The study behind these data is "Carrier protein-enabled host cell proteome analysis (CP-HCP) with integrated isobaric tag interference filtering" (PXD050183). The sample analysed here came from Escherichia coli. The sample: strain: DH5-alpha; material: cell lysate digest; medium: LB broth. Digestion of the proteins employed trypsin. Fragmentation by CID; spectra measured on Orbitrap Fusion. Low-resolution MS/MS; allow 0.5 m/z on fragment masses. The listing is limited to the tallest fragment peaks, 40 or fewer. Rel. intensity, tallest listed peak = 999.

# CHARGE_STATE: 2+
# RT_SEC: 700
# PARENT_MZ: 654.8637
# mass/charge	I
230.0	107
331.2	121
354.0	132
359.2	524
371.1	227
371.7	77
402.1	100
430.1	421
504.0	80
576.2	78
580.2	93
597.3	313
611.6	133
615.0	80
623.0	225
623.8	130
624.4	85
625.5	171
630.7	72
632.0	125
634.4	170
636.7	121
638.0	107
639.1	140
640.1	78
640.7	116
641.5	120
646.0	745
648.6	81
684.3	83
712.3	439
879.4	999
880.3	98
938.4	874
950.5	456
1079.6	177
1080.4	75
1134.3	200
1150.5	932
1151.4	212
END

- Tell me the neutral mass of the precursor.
  Result 1307.713 Da; calc: (m/z − 1.00728) × 2.

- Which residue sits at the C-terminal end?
  Arginine (R).

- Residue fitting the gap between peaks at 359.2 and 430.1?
  Peak-to-peak difference 70.9; matches alanine (A), residue mass 71.0.

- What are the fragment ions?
  a1 331.2
y3-NH3 or y6-H2O 2+ 354.0
b1 359.2
y3 371.1
a2 402.1
b2 430.1
y5-NH3 580.2
y5 597.3
precursor-H2O 2+ 646.0
a5 684.3
b5 712.3
y8 879.4
y8 isotope 880.3
b7 938.4
y9 950.5
b9 1134.3

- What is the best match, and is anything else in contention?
  [+229.1629]-EAPGQPEPVR, 0.98

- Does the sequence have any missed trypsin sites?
  Missed cleavages: none.

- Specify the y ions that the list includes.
  y3, y5, y8 and y9.